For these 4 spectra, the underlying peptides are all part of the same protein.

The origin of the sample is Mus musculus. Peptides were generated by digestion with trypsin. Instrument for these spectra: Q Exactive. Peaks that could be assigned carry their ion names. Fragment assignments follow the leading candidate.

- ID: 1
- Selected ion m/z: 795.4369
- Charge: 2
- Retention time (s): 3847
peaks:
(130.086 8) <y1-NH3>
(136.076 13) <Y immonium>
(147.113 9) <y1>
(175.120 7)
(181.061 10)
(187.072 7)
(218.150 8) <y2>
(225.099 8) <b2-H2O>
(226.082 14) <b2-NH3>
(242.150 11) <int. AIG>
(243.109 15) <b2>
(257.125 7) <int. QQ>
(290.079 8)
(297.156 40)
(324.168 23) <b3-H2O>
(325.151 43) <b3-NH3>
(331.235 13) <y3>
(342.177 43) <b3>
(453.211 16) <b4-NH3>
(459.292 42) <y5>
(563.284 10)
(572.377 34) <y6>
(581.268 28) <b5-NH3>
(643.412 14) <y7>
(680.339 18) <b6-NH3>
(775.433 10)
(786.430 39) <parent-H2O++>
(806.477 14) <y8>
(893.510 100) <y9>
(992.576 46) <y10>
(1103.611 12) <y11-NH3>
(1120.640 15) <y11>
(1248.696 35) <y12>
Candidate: QNVQQVSYAIGALAK (99%)

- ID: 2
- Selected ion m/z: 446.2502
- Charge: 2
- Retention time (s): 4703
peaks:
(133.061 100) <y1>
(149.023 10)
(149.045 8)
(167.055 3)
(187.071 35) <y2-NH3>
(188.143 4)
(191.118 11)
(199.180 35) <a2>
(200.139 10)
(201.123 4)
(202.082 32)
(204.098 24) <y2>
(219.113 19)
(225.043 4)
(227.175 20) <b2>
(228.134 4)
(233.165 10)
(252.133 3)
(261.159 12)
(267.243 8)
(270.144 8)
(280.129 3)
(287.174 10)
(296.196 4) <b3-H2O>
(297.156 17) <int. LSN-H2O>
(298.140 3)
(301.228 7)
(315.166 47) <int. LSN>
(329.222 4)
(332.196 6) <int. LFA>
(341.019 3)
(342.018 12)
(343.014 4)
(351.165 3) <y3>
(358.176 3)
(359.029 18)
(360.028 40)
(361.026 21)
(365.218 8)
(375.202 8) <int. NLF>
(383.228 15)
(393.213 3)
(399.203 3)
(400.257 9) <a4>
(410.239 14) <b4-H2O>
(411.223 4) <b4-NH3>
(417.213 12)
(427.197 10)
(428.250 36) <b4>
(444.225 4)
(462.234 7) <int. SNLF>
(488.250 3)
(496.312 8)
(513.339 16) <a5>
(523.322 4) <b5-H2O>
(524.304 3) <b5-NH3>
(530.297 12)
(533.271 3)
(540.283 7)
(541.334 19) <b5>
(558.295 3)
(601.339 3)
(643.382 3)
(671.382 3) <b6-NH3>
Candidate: LLSNLFAN (98%)

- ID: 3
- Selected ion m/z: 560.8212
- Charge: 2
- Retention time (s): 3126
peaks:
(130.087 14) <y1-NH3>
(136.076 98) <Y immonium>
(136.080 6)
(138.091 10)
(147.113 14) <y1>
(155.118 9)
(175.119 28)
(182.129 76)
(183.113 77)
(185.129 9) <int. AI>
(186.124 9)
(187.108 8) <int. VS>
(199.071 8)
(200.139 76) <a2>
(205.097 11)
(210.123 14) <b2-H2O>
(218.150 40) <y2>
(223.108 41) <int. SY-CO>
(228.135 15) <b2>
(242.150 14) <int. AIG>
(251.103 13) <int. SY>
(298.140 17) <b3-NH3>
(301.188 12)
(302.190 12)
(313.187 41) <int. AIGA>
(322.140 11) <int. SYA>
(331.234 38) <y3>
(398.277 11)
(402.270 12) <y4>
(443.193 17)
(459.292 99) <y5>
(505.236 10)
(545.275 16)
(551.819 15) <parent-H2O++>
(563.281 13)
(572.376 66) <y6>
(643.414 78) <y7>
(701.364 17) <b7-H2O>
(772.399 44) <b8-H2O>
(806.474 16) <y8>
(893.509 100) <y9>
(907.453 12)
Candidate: QVSYAIGALAK (99%)

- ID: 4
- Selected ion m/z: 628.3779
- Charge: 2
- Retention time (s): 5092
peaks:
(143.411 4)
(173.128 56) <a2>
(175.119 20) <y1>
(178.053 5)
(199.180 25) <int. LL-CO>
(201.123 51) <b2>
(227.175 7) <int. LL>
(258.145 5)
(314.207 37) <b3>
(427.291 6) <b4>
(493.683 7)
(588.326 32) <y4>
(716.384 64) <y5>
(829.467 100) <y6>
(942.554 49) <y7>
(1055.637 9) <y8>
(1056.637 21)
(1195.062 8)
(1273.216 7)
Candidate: SLLIIQWNIR (99%)

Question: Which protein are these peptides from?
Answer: Myosin-7 (Myh7, Q91Z83).